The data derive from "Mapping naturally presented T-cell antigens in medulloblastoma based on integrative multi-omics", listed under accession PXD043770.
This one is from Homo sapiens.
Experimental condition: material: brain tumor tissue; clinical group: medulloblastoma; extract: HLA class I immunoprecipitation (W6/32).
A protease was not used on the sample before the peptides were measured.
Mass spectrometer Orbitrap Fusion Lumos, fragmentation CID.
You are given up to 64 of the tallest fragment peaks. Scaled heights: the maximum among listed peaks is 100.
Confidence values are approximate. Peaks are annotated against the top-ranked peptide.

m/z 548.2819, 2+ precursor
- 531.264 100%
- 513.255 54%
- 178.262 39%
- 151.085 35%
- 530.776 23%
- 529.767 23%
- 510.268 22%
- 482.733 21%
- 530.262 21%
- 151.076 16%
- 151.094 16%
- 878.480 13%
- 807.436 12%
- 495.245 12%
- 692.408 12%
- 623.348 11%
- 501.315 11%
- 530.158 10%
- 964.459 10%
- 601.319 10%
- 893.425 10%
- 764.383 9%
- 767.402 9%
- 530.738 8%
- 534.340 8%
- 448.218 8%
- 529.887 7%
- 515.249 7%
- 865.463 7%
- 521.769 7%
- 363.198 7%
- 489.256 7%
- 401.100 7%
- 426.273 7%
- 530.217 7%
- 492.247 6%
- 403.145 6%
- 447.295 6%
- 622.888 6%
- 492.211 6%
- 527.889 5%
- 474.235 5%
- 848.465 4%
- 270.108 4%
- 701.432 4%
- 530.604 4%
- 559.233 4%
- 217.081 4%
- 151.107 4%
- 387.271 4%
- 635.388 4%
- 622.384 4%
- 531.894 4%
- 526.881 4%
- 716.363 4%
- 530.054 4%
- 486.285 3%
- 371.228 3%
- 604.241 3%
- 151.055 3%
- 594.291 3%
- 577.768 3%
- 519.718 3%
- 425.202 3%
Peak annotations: b_8²⁺ 482.73, y_4 495.25, b_5 601.32, b_6 764.38, y_7 865.46, b_7 893.43, b_8 964.46
Top hit: TEKELYEAL
Certainty: probable
Mods: none
Precursor error: -0.3 ppm
Intensity explained: 11%
Backbone bonds with an ion: 5 of 8
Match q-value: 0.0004
Organism: Homo sapiens
Observed mass: 1094.549 Da
Order not shown by the fragments: T1-E2, K3-L5
Likely co-fragmented peptide: DTADGTFLVR, charge 2, m/z 547.78; its peaks: b_2 217.08, y_3 387.27, b_4 403.15, y_4 534.34, y_5 635.39, y_6 692.41, y_7 807.44